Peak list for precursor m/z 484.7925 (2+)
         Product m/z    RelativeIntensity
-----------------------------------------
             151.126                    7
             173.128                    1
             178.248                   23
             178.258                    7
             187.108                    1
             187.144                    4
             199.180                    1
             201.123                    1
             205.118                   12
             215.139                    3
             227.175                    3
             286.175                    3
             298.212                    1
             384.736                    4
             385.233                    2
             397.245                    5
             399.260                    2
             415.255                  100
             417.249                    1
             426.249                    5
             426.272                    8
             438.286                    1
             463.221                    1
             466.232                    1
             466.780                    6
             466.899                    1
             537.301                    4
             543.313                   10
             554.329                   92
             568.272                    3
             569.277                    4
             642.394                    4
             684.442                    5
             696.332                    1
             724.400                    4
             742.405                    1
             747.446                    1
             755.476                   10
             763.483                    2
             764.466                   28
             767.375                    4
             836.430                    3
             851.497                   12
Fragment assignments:
y4	415.255
b5	554.329
b7	764.466
b8	851.497
y2	205.118
y5	543.313
b4	426.272
y4-18	397.245
b5-17	537.301
y7-18	724.400
b2	227.175
b3	298.212
y7	742.405
y2-18	187.108
int LS	201.123
a2	199.180
int LS-28	173.128
b7-17	747.446
Rank 1: ILAQQPLSV
Certainty: 99%
Other contenders: none found
PTMs: none | Molecular formula: C44H77N11O13 | Theoretical neutral mass: 967.5702 Da | Precursor error: +0.2 ppm | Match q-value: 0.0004 | Species: Homo sapiens | Order not fixed by the main ion series: P6-L7

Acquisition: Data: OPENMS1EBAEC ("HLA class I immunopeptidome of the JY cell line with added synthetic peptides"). The sample comes from Homo sapiens. Experimental condition: strain: JY cell line. The peptides under study were measured in the absence of a protease digestion step. MS/MS fragmentation: CID.